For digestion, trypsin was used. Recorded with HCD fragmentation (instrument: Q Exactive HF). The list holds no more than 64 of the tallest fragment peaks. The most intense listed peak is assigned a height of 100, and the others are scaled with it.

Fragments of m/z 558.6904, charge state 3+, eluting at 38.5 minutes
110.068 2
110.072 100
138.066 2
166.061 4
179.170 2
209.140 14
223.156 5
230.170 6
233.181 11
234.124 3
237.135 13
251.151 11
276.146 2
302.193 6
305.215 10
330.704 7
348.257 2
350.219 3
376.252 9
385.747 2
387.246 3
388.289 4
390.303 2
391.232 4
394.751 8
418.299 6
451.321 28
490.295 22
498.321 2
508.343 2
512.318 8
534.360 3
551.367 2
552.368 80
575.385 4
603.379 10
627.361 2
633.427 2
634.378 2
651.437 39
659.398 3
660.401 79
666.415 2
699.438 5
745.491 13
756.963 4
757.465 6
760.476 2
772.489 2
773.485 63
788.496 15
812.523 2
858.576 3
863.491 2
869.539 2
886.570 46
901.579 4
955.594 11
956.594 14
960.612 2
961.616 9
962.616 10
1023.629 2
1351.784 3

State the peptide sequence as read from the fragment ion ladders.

The precursor appears at m/z 558.6904 with charge 3+; its neutral mass is 1673.049 Da.

y ladder as read from the C-terminus, with water plus a proton (19.018) as the base:
y1 451.321: +432.303 = K(+304.21)
y2 552.368: +101.047 = T
y3 651.437: +99.069 = V
y4 788.496: +137.059 = H
y5 901.579: +113.083 = L/I
MH+ - last y ion: 772.48 = an open gap

b series read N-terminus first; origin at a proton (1.007):
b1 376.252: +375.245 = A with the terminal +304.21
b2 490.295: +114.043 = N
b3 603.379: +113.084 = L/I
b4 660.401: +57.022 = G
b5 773.485: +113.084 = L/I
b6 886.570: +113.085 = L/I
b7 1023.629: +137.059 = H
Mass difference, last b ion to MH+ minus H2O: 632.42 = an open gap

The matched sequence, [TMTpro]-ANLGILHVTK[TMTpro], has a theoretical mass of 1673.049 Da. The steps do not tell L from I, so the letters chosen there are not shown by the ladders.

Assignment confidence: very high
Peaks accounted for: 110.072 (immonium H), 552.368 (y2), 660.401 (b4), 773.485 (b5), 886.570 (b6), 651.437 (y3), 451.321 (y1), 490.295 (b2), 788.496 (y4), 209.140 (int HV-CO), 745.491 (a5), 237.135 (int HV), 251.151 (int LH), 603.379 (b3), 305.215 (cleaved tag), 376.252 (b1), 394.751 (y4 2+), 512.318 (b7 2+), 223.156 (int LH-CO), 901.579 (y5), 575.385 (a3), 350.219 (int LHV), 858.576 (a6), 534.360 (y2-H2O), 1023.629 (b7), 633.427 (y3-H2O), 348.257 (a1), 385.747 (y4-H2O 2+), 869.539 (b6-NH3)